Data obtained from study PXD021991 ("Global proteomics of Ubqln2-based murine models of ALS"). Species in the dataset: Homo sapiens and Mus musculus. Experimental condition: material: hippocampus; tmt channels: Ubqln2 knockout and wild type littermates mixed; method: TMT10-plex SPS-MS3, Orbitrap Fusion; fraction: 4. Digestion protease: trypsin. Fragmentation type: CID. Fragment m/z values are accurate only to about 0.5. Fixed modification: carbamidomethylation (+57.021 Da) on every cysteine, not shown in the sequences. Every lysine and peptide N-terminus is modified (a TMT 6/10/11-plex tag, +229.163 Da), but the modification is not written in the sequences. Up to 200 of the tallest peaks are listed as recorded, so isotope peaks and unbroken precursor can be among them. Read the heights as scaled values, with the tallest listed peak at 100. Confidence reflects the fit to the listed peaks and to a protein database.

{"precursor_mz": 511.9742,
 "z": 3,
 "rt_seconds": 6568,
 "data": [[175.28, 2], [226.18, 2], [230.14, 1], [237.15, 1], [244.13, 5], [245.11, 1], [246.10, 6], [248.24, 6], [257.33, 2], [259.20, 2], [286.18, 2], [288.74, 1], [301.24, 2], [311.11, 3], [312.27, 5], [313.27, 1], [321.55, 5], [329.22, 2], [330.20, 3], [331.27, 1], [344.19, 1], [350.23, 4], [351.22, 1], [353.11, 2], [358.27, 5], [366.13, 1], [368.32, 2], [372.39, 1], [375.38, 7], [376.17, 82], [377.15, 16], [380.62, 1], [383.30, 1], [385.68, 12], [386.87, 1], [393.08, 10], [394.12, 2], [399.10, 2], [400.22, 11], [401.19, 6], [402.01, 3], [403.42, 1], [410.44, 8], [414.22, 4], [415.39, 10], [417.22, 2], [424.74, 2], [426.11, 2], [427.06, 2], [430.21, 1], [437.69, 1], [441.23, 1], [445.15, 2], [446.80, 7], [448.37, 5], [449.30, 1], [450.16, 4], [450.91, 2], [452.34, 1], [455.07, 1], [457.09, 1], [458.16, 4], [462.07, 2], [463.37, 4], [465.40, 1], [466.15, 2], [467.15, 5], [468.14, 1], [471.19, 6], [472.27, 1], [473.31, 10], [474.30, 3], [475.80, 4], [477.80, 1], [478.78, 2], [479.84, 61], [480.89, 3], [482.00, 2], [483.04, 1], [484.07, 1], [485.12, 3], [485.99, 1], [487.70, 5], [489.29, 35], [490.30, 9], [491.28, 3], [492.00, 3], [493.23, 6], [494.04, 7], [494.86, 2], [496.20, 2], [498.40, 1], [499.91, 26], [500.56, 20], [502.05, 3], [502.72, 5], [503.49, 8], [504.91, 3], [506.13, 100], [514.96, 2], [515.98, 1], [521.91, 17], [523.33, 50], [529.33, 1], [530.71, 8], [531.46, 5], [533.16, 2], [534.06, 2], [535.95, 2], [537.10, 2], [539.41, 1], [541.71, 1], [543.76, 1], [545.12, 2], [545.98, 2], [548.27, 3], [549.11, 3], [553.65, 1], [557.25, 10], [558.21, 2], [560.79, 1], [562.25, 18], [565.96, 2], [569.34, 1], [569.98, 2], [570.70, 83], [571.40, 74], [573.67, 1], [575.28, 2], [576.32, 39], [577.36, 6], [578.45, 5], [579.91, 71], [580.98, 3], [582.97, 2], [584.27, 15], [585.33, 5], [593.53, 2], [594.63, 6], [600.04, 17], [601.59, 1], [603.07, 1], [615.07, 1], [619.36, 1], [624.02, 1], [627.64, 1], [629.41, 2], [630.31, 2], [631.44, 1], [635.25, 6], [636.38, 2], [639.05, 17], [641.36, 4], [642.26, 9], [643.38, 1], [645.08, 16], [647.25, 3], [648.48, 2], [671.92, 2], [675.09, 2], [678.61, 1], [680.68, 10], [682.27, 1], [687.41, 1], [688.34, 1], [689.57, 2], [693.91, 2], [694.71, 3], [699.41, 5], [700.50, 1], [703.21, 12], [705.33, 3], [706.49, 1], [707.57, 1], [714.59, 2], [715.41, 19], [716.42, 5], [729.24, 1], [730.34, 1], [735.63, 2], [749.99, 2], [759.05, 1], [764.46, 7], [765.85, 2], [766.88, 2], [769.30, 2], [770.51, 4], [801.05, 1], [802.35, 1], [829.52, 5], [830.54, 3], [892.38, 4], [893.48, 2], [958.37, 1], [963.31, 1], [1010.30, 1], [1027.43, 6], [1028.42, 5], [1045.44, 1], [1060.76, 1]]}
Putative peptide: ALVAMNESLK
Estimated confidence: 0.99
Molecular formula: C62[13C]8H122N14[15N]2O19S
Share of listed intensity explained: 47%
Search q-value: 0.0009
From protein: Coiled-coil domain-containing protein 93 (Ccdc93, Q7TQK5)
Taxon: Mus musculus
Neutral mass: 1532.901 Da
Residues whose order the peaks leave open: V3-A4
Fragment assignments: 376.17 (y1) | 489.29 (y2) | 576.32 (y3) | 705.33 (y4) | 301.24 (b1) | 414.22 (b2) | 584.27 (b4) | 715.41 (b5) | 829.52 (b6) | 415.39 (b6^2) | 479.84 (b7^2) | 523.33 (b8^2) | 579.91 (b9^2) | 570.70 (b9-H2O^2) | 506.13 (p-H2O^3) | 377.15 (y1 M+1) | 490.30 (y2 M+1) | 577.36 (y3 M+1) | 585.33 (b4 M+1) | 706.49 (y4 M+1) | 716.42 (b5 M+1) | 830.54 (b6 M+1)